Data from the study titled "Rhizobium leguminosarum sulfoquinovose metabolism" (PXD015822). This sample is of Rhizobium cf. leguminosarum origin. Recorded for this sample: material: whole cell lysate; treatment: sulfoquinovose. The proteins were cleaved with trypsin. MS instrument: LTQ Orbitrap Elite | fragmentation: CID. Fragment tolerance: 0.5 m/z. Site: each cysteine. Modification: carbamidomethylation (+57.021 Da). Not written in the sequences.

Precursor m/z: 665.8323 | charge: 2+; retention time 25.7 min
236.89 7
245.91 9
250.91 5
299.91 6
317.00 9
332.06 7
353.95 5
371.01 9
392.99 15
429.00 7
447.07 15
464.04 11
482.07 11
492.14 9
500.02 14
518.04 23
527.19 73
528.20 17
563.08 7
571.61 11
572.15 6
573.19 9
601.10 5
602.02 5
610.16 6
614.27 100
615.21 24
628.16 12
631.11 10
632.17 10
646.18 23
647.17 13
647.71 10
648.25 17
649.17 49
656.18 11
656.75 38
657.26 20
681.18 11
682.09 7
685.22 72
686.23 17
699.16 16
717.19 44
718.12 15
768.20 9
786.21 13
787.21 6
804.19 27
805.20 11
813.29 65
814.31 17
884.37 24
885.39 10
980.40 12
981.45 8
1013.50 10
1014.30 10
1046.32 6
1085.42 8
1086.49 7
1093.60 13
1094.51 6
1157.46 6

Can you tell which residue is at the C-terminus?
Arginine, R.

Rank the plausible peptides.
STEEAQASPLAAR
Probability correct: 99%

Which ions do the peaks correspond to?
  245.91 y2
  299.91 b3-H2O
  317.00 y3
  429.00 b4-H2O
  447.07 b4
  500.02 b5-H2O
  518.04 b5
  527.19 y5
  528.20 y5 iso1
  571.61 y11(2+)
  614.27 y6
  615.21 y6 iso1
  628.16 b6-H2O
  646.18 b6
  647.17 b6 iso1
  656.75 p-H2O(2+)
  685.22 y7
  686.23 y7 iso1
  699.16 b7-H2O
  717.19 b7
  718.12 b7 iso1
  786.21 b8-H2O
  804.19 b8
  805.20 b8 iso1
  813.29 y8
  814.31 y8 iso1
  884.37 y9
  885.39 y9 iso1
  1013.50 y10
  1014.30 b10
  1085.42 b11

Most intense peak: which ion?
At m/z 614.27 the ion is y6, which denotes the last 6 residues (SPLAAR), charge 1+.

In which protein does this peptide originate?
Iron transporter (A4A59_11065, A0A154IP38, Rhizobium leguminosarum), residues 32 to 44 (not unique: other genes encoding it, 1).

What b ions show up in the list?
b4, b5, b6, b7, b8, b10 and b11.

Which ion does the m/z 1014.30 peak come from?
m/z 1014.30 is identified as b10, representing the first 10 residues (STEEAQASPL), charge 1+.